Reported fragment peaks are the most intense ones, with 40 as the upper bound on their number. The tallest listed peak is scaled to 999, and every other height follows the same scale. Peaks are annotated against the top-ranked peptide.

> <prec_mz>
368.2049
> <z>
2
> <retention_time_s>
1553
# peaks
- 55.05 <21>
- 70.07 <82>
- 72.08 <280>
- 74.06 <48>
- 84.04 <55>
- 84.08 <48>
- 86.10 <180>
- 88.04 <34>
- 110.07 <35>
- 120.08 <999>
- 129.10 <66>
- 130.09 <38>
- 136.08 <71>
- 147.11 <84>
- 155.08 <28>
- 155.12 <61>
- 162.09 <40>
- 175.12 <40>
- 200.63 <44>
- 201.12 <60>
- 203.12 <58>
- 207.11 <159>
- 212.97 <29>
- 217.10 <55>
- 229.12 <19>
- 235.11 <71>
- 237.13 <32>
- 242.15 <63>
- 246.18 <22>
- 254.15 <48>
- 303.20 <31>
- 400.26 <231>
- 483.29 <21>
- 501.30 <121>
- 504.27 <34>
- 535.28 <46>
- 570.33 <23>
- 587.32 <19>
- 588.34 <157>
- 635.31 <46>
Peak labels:
y1	147.11
y2	246.18
y3	303.20
y4	400.26
y4++	200.63
y5	501.30
y6	588.34
b2	235.11
y1-H2O	129.10
y1-NH3	130.09
y5-H2O	483.29
y5-H2O++	242.15
y6-H2O	570.33
b2-H2O	217.10
a2	207.11
int PG	155.08
int PGV	254.15
Imm-P	70.07
Imm-V	72.08
Imm-T	74.06
Imm-K-NH3	84.08
Imm-F	120.08
Sequence: FSTPGVK (confidence 99%)
Modifications: none | Calculated mass: 734.3963 Da | Matched intensity: 76% | Cleavages seen: 6 of 6 | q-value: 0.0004 | Taxon: Bos taurus | Residues the ladder does not order: none

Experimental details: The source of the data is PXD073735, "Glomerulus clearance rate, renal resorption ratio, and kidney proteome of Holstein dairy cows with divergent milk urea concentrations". Derived from Bos taurus. Sample conditions: strain: German Holstein; material: kidney cortex and medulla; medium: total mixed ration, 15% crude protein. Proteins were proteolysed with trypsin. Instrument: Q Exactive HF.